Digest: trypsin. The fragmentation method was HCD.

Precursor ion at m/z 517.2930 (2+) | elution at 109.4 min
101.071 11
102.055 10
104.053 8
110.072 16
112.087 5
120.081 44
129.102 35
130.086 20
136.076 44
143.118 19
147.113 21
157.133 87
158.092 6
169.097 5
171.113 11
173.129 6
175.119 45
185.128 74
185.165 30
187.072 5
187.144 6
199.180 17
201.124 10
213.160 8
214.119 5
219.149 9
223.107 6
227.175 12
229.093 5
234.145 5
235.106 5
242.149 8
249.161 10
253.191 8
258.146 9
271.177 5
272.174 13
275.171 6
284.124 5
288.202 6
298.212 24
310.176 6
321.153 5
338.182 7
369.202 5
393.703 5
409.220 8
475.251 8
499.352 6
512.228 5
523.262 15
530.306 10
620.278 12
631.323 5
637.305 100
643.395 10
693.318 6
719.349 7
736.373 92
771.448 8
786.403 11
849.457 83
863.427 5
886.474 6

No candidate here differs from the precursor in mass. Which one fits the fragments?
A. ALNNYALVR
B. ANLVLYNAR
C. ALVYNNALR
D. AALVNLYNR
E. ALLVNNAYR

Option E: ALLVNNAYR.

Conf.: 0.99
Identified fragments:
- 112.087: imm. R-17
- 136.076: imm. Y
- 157.133: a2
- 158.092: y1-17
- 175.119: y1
- 185.128: b2
- 185.165: int. LV-28
- 199.180: int. LL-28
- 213.160: int. LV
- 214.119: int. VN
- 227.175: int. LL
- 229.093: int. NN
- 235.106: int. AY
- 298.212: b3
- 321.153: y2-17
- 338.182: y2
- 409.220: y3
- 523.262: y4
- 620.278: y5-17
- 637.305: y5
- 719.349: y6-17
- 736.373: y6
- 849.457: y7